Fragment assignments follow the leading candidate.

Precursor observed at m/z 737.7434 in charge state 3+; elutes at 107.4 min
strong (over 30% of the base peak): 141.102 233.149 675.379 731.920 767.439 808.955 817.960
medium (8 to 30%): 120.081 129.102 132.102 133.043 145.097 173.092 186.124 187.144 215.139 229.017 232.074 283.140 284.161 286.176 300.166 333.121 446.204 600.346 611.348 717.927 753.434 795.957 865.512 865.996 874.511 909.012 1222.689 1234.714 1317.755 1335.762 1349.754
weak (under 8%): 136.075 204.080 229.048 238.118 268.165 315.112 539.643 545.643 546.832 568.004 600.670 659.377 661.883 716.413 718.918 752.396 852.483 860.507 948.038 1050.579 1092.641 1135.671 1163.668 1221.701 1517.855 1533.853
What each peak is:
- b14-H2O++, 808.955
- b11++, 675.379
- b13++, 767.439
- b12++, 731.920
- y2, 233.149
- b14++, 817.960
- C(cam) immonium, 133.043
- b2-NH3, 283.140
- b15-H2O++, 865.512
- int. AT, 173.092
- int. C[Carbamidomethyl]AT, 333.121
- b15-NH3++, 865.996
- y1, 132.102
- int. C[Carbamidomethyl]A, 232.074
- y2-H2O, 215.139
- b10++, 611.348
- b2, 300.166
- y4-H2O, 446.204
- int. AT-CO, 145.097
- y3-H2O, 286.176
- b15++, 874.511
- b11, 1349.754
- b10, 1221.701
- int. C[Carbamidomethyl]A-CO, 204.080
- int. C[Carbamidomethyl]AT-H2O, 315.112
- b9++, 546.832
- b9, 1092.641
- b13, 1533.853
Proposed peptides:
1. K[Carbamidomethyl]NPILERLAEQIATLC[Carbamidomethyl]ATL - uncertain, 50%
2. [Carbamidomethyl]-KNPILERLAEQIATLC[Carbamidomethyl]ATL - outside chance, 30%
3. anything else - outside chance, 20%
Same sequence; the site is what is uncertain.
Observed mass: 2210.208 Da

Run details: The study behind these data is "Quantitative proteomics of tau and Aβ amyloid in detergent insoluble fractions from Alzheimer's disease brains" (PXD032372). Sampled organism(s): Homo sapiens. Digestion enzyme: Lys-N. The peptide ions were fragmented by HCD; the mass spectrometer was Orbitrap Eclipse.